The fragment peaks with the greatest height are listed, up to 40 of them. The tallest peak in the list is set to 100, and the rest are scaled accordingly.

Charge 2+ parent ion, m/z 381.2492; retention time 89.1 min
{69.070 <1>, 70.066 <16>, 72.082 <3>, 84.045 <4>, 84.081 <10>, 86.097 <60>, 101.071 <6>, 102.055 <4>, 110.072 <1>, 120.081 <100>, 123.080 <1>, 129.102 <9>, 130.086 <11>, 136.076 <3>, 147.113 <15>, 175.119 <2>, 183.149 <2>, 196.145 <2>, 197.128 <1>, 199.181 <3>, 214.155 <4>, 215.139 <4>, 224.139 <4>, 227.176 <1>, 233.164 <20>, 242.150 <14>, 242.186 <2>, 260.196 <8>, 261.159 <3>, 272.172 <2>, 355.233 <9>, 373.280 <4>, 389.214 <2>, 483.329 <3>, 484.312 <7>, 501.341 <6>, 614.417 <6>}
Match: FLGAIIK
How sure: tentative
Could also be: FGLAIIK, doubtful
These differ by one swap of neighbours.
Peak identities for the first candidate: immonium K-NH3 = 84.081, immonium L/I = 86.097, immonium F = 120.081, y1-H2O = 129.102, y1-NH3 = 130.086, y1 = 147.113, int. II-CO = 199.181, int. II = 227.176, a2 = 233.164, int. LGA = 242.150, y2-H2O = 242.186, y2 = 260.196, b2 = 261.159, int. LGAI = 355.233, y3 = 373.280, b4 = 389.214, y5-NH3 = 484.312, y5 = 501.341, y6 = 614.417

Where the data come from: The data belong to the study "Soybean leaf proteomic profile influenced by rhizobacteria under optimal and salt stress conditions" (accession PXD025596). Origin (species): Glycine max. Proteolysis was carried out with trypsin. The data come from Q Exactive HF.